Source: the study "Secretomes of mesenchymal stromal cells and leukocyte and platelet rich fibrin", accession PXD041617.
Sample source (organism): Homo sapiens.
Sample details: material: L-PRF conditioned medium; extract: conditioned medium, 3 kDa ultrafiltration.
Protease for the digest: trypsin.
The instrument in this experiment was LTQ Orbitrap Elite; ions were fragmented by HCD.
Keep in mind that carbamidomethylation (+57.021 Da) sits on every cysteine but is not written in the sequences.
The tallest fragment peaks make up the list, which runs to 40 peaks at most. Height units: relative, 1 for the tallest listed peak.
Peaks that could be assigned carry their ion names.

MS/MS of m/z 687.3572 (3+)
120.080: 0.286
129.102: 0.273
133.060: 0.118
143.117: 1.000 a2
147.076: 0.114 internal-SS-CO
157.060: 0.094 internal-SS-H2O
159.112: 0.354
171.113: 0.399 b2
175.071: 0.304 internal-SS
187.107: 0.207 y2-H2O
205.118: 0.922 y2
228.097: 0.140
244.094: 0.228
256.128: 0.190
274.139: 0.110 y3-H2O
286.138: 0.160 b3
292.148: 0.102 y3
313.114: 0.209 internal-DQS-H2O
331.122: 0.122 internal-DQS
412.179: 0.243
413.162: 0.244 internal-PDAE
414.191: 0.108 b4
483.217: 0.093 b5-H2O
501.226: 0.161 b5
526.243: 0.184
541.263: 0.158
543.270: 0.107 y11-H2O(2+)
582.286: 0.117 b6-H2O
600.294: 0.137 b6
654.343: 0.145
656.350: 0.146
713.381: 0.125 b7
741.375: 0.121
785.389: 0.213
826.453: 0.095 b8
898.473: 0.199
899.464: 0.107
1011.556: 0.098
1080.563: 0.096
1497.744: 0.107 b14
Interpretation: AVDQSVLLMKPDAELSASSV
Posterior probability: 99%
Close rivals: -
Modifications: none
Mass error: -0.5 ppm
Bonds covered: 10 of 19
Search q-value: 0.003
Protein's organism: Homo sapiens
Cleavage: one end was not made by the enzyme